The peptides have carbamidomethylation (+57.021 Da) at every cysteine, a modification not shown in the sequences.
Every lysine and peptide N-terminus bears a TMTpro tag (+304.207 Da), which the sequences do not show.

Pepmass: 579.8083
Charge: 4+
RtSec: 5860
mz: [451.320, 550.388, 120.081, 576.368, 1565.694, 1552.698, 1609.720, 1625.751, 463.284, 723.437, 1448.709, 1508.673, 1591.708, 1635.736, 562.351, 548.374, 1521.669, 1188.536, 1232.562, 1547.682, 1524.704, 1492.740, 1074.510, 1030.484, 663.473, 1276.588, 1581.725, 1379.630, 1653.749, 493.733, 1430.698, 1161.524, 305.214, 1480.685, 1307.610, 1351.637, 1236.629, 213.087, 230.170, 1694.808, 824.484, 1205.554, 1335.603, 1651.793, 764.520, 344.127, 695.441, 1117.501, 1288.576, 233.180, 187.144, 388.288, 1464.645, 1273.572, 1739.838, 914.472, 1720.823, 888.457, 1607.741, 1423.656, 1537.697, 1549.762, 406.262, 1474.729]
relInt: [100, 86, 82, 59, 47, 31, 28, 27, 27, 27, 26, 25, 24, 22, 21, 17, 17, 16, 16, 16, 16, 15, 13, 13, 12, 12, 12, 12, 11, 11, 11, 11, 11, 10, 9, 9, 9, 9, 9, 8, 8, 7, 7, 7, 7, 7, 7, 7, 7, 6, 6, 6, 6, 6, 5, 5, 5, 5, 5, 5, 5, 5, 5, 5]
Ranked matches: {"TGLFTPDMAFETIVK + a calcium ion in place of two protons (+37.947 Da) (site open)": "very likely"}
Measured neutral mass: 2315.204 Da
Marked peaks: {"120.081": "immonium F", "305.214": "tag ion", "406.262": "b1", "451.320": "y1", "463.284": "b2", "548.374": "a3", "550.388": "y2", "576.368": "b3", "663.473": "y3", "695.441": "a4", "723.437": "b4", "764.520": "y4", "824.484": "b5", "1074.510": "b7", "1205.554": "b8", "1276.588": "b9", "1423.656": "b10", "1474.729": "y10-H2O", "1492.740": "y10", "1524.704": "a11", "1552.698": "b11", "1625.751": "a12", "1635.736": "b12-H2O", "1653.749": "b12"}

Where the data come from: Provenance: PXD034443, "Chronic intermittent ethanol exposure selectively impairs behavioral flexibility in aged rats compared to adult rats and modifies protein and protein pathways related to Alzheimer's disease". The sample was obtained from Rattus norvegicus. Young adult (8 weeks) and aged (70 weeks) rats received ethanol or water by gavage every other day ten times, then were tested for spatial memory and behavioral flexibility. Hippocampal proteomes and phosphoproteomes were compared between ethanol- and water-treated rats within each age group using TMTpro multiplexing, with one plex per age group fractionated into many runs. Sample conditions: material: hippocampus; time: aged (70 weeks old at start); tmt mix: ethanol gavage and water gavage rats; fraction: 10. Cleaved with trypsin. Note that the instrument was Q Exactive HF.